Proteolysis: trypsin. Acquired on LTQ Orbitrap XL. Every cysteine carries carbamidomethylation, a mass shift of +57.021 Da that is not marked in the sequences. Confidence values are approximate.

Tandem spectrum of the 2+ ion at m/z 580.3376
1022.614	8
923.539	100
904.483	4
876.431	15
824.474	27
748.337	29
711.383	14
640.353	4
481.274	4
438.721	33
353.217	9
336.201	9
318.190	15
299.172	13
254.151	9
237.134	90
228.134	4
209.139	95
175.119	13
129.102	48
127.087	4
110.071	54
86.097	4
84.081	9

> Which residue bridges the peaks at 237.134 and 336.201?
Spacing 99.067 -> valine (V), residue mass 99.068.

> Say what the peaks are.
175.119 is y1, 640.353 is y6, 711.383 is y7, 824.474 is y8, 923.539 is y9, 1022.614 is y10, 237.134 is b2, 336.201 is b3, 318.190 is b3-18, 209.139 is a2, 86.097 is immonium L/I, 110.071 is immonium H

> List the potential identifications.
HVVLALGHSAR
Reliability: confident, 99%
Alternative assignments: n/a

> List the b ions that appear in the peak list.
b2 and b3.